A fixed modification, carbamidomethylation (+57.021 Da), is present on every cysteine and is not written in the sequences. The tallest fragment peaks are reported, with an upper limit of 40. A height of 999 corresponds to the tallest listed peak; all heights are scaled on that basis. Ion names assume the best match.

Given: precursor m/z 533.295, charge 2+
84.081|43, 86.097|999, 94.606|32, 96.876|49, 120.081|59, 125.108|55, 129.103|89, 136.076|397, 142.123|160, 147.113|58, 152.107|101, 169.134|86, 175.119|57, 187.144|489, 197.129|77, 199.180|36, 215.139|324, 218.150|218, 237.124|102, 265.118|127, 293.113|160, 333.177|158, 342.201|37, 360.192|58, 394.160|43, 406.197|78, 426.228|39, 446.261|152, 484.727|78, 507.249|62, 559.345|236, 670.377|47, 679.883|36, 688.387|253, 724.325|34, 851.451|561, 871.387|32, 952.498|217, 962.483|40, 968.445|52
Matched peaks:
Imm-K-NH3 84.081
Imm-L/I 86.097
y1-H2O 129.103
Imm-Y 136.076
y1 147.113
a2 187.144
b2-H2O 197.129
b2 215.139
y2 218.150
int TY-CO 237.124
int TY 265.118
int YE 293.113
y3 333.177
int IID 342.201
b3-H2O 360.192
int TYE 394.160
int YEI 406.197
y7++ 426.228
y4 446.261
b4 507.249
y5 559.345
y6-H2O 670.377
y6 688.387
y7 851.451
y8 952.498
Match: LTYEIIDAK 99%
Modified residues: none
Formula: C49H80N10O16
Monoisotopic mass: 1064.5754 Da
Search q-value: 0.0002
Measured neutral mass: 1064.575 Da
Order taken from the database: none

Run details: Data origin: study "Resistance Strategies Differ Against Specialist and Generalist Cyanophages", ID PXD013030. Sample details: organism: Synechococcus; treatment: cyanophage infection. Enzymatic digestion was performed using trypsin. Mass spectrometer Q Exactive, fragmentation HCD.